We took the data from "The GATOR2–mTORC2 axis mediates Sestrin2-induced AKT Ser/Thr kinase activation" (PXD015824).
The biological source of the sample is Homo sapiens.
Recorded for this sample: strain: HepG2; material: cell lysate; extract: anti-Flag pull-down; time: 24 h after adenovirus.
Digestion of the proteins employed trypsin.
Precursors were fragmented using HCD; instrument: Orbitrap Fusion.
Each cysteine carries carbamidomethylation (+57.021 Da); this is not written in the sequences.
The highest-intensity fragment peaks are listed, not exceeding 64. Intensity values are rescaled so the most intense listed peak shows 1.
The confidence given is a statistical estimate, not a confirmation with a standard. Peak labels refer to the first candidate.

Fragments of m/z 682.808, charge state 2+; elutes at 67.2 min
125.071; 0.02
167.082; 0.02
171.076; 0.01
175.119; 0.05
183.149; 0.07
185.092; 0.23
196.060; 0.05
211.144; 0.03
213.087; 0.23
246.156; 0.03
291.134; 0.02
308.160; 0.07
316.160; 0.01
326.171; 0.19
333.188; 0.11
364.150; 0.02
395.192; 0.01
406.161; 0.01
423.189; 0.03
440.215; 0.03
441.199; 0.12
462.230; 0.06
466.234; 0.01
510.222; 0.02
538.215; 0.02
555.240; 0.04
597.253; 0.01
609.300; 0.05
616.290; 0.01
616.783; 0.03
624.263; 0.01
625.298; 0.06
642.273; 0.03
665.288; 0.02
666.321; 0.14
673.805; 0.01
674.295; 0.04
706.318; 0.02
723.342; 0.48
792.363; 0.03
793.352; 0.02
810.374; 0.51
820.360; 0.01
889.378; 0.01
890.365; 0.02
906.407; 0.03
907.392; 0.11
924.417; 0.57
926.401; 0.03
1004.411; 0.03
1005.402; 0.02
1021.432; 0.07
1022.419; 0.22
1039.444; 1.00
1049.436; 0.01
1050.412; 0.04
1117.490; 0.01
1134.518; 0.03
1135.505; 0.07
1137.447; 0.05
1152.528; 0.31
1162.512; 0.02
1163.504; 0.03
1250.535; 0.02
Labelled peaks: y10 = 1039.444, y9 = 924.417, y8 = 810.374, y7 = 723.342, y11 = 1152.528, a2 = 185.092, b2 = 213.087, y10-NH3 = 1022.419, b3 = 326.171, y6 = 666.321, b4 = 441.199, y3 = 333.188, y9-NH3 = 907.392, internal PL-CO = 183.149, b3-H2O = 308.160, y10-H2O = 1021.432, y11-NH3 = 1135.505, y4 = 462.230, y12(2+) = 625.298, y5 = 609.300, y1 = 175.119, b5 = 555.240, prec-NH3(2+) = 674.295, internal PL = 211.144, y12-NH3(2+) = 616.783, internal PLN(deam)N = 440.215, y8-H2O = 792.363, y9-H2O = 906.407, y11-H2O = 1134.518, b6 = 642.273, b4-H2O = 423.189, y2 = 246.156, b5-NH3 = 538.215, internal FES = 364.150, y8-NH3 = 793.352, y7-NH3 = 706.318, y12-H2O(2+) = 616.290, prec-H2O(2+) = 673.805, b6-H2O = 624.263, y3-NH3 = 316.160
Matches:
1) DPLN(deam)NSGGFESAR [99%]
Elemental formula: C56H85N17O23; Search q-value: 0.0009; Stretches of unproven order: none